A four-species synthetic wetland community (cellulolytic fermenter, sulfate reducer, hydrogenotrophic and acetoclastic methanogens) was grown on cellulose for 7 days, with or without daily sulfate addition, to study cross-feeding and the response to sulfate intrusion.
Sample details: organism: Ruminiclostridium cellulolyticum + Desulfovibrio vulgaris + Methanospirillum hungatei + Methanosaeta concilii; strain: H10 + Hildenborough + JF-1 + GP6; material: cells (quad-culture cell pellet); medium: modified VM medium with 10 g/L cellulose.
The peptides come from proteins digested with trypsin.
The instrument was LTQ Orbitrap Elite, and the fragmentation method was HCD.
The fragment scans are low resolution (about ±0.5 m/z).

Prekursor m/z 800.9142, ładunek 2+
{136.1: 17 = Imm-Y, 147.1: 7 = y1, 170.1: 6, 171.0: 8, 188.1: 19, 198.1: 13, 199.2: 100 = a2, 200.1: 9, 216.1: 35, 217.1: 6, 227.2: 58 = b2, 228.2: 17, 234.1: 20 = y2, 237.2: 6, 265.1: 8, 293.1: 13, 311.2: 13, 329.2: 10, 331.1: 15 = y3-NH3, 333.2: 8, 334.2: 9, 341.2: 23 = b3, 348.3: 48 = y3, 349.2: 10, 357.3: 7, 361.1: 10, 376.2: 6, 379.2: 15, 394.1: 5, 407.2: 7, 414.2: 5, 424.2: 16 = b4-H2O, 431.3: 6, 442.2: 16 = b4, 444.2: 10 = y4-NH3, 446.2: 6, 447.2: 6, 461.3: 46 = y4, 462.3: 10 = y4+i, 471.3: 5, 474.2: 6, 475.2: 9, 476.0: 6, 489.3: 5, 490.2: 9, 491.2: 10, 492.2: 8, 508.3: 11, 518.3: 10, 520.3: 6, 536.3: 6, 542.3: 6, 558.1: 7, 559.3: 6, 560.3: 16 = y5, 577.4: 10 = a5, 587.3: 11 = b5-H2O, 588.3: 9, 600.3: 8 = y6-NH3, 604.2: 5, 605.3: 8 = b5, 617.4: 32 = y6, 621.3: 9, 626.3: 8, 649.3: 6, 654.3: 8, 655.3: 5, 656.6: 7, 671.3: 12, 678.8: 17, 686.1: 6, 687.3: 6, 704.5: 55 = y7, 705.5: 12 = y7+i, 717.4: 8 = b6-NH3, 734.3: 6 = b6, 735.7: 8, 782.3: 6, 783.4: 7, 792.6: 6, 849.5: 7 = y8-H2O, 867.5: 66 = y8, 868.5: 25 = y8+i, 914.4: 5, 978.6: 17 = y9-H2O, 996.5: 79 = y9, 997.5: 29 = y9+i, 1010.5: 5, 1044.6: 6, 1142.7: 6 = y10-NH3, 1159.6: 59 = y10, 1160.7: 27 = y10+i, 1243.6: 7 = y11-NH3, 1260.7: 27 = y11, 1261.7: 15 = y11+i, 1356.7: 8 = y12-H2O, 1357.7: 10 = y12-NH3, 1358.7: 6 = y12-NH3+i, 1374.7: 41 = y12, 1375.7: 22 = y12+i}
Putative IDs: {"LLNTYEYSGVINSK": "almost certain"}
PTMs: none; Molecular formula: C72H113N17O24; Error: -0.4 ppm; Explained intensity: 66%; Backbone bonds with an ion: 12 of 13; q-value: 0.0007; Measured neutral mass: 1599.814 Da; Order not shown by the fragments: none